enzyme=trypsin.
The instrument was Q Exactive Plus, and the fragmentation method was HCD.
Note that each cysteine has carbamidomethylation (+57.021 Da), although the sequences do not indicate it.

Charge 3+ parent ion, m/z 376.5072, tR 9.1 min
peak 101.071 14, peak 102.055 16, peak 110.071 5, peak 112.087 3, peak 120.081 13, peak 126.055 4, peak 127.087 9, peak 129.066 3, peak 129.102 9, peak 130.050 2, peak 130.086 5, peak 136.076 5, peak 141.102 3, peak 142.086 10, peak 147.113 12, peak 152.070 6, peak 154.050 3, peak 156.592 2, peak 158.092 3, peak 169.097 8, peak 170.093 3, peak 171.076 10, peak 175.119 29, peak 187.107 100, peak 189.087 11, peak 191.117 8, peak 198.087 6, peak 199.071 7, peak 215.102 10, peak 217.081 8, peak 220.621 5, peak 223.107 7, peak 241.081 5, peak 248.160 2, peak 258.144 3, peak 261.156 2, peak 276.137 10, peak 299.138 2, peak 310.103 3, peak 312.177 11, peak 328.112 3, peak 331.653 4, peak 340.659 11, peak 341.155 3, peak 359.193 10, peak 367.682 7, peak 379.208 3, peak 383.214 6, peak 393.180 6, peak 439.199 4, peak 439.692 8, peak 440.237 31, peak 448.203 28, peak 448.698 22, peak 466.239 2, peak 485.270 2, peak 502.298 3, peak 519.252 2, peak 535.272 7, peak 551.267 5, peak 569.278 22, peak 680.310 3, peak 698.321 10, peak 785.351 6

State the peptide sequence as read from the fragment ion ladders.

Precursor m/z 376.5072, charge 3+, neutral mass 1126.500 Da.

y ladder as read from the C-terminus, with water plus a proton (19.018) as the base:
y1 175.119: +156.101 = R
y2 312.177: +137.058 = H
y3 383.214: +71.037 = A
y4 440.237: +57.023 = G
y5 569.278: +129.041 = E
y6 698.321: +129.043 = E
y7 785.351: +87.030 = S
Subtract the last y ion from the whole peptide (MH+): 342.16 = a gap that this step does not resolve

Partial sequence: [342.16 Da]SEEGAHR.

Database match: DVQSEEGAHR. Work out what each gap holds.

342.16 Da is DVQ, whose residues add up to 342.154.
Whole peptide: calculated 1126.500 Da, measured 1126.500.

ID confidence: near certain
Peak identities: 101.071 (immonium Q), 102.055 (immonium E), 110.071 (immonium H), 112.087 (immonium R-NH3), 129.066 (int(GA)), 156.592 (y2^2+), 158.092 (y1-NH3), 175.119 (y1), 187.107 (a2), 189.087 (int(SE-CO)), 199.071 (int(SE-H2O)), 215.102 (b2), 217.081 (int(SE)), 220.621 (y4^2+), 276.137 (y5-H2O^2+), 312.177 (y2), 340.659 (y6-H2O^2+), 341.155 (y6-NH3^2+), 383.214 (y3), 393.180 (y7^2+), 440.237 (y4), 448.203 (y8-H2O^2+), 448.698 (y8-NH3^2+), 551.267 (y5-H2O), 569.278 (y5), 680.310 (y6-H2O), 698.321 (y6), 785.351 (y7)